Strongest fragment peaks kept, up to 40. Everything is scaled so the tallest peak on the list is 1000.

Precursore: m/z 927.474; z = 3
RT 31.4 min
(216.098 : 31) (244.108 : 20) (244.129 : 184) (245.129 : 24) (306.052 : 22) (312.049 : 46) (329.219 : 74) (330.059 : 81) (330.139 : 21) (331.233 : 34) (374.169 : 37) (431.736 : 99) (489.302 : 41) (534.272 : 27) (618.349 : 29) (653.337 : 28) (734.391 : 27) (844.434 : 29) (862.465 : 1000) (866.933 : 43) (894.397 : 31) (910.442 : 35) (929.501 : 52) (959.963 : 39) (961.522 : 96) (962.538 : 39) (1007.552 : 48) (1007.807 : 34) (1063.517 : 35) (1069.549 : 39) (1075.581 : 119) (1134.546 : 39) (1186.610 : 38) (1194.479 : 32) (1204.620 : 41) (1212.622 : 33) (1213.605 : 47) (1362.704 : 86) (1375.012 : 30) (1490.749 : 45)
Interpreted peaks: 331.233 y(3), 489.302 y(5), 618.349 y(6), 862.465 y(8), 431.736 y(8)²⁺, 961.522 y(9), 1075.581 y(10), 1212.622 y(22)²⁺, 244.129 b(3), 1362.704 b(13), 1490.749 b(14), 910.442 b(17)²⁺, 959.963 b(18)²⁺, 1186.610 y(11)-NH3, 216.098 int(QS), 245.129 int(PF), 330.139 int(SQN), 374.169 int(PFE)
Best hit: SVGLGLM[Oxidation]GFHSFLQSQNVPFESALAK
Confidence in the match: strong, 90%
Molecular formula: C126H194N32O37S | Calculated mass: 2779.4003 Da | Matched intensity: 70% | Bond coverage: 10 of 25 | Protein's organism: Caulobacter vibrioides | Measured neutral mass: 2779.400 Da

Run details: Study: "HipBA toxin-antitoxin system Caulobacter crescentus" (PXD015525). The sample is from Caulobacter vibrioides NA1000. The protein sample was treated with trypsin for digestion. For these measurements the instrument was Q Exactive and fragmentation was done by HCD.